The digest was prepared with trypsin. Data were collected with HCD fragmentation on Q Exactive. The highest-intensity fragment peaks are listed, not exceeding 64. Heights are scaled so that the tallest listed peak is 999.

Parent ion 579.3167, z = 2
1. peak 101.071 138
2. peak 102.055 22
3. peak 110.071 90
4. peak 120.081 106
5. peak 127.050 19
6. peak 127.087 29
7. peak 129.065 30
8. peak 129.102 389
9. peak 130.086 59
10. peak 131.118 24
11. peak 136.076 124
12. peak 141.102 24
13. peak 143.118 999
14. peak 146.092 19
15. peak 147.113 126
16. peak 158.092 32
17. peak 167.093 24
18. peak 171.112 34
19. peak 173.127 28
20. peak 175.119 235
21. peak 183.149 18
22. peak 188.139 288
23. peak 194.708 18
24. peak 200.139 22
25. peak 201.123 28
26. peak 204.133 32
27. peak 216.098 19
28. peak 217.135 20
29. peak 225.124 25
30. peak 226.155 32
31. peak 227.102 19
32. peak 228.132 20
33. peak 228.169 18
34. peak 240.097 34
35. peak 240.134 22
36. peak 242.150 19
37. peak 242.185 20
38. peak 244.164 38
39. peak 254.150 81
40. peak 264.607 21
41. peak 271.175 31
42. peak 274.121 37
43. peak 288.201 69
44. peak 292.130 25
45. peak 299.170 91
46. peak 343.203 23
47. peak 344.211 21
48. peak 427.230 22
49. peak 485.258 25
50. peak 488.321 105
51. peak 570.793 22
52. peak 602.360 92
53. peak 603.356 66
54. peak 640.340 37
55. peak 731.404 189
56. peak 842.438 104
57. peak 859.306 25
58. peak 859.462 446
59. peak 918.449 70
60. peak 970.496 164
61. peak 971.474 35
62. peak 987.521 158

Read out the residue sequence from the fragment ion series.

The neutral mass of the precursor (m/z 579.3167, 2+) is 1156.619 Da.

For the y series, read from the C-terminus and start from water plus a proton (19.018):
y1 175.119: +156.101 = R
y2 288.201: +113.082 = L/I
y4 488.321: +200.120 = a gap that could be L/I + S, or T + V
y5 602.360: +114.039 = N
y6 731.404: +129.044 = E
y7 859.462: +128.058 = Q
y8 987.521: +128.059 = Q
From the final y ion to the full peptide (MH+): 170.11 = L/I with the terminal +57.02

b series, N-terminal residue first, counted from a proton (1.007):
b1 171.112: +170.105 = L/I with the terminal +57.02
b2 299.170: +128.058 = Q
b3 427.230: +128.060 = Q

Combined: [Carbamidomethyl]-LQQEN[200.120]LR. These steps give only the mass of each gap. Read L as L or I.

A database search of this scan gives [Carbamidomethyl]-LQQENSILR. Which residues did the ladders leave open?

200.120: SI, 200.116 by calculation
Its calculated mass is 1156.620 Da, and the precursor gives 1156.619.

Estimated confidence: 0.90
Peak labels: 101.071 [imm Q], 102.055 [imm E], 143.118 [a1], 158.092 [y1-NH3], 171.112 [b1], 173.127 [int SI-CO], 175.119 [y1], 201.123 [int SI], 271.175 [a2], 288.201 [y2], 299.170 [b2], 427.230 [b3], 485.258 [y8-H2O++], 488.321 [y4], 602.360 [y5], 731.404 [y6], 842.438 [y7-NH3], 859.462 [y7], 970.496 [y8-NH3], 987.521 [y8]